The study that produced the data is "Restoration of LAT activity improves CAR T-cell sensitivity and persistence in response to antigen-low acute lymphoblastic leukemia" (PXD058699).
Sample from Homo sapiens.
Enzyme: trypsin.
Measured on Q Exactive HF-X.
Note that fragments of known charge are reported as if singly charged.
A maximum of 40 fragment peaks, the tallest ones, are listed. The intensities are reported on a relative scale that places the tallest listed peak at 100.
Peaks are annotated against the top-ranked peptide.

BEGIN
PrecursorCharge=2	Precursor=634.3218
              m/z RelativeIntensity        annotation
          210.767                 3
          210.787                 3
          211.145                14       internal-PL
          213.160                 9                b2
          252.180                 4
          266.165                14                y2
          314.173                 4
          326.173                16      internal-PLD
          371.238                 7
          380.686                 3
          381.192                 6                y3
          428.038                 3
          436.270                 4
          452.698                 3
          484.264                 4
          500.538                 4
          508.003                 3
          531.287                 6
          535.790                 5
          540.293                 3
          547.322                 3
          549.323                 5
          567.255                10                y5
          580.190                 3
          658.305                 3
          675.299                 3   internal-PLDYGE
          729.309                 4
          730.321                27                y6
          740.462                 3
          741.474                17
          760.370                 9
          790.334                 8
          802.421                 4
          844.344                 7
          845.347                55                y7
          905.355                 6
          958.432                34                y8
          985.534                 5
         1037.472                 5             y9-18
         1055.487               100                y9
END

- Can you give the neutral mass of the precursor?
  1266.629 Da, obtained as 2 × (m/z − 1.00728).

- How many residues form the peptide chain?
  Residue count: 11.

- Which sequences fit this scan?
  - LVPLDYGEDDK(+4), probability 0.99

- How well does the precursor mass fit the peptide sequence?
  Compared with the calculated m/z (634.3214), the error amounts to +0.7 ppm.

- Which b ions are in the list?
  b2.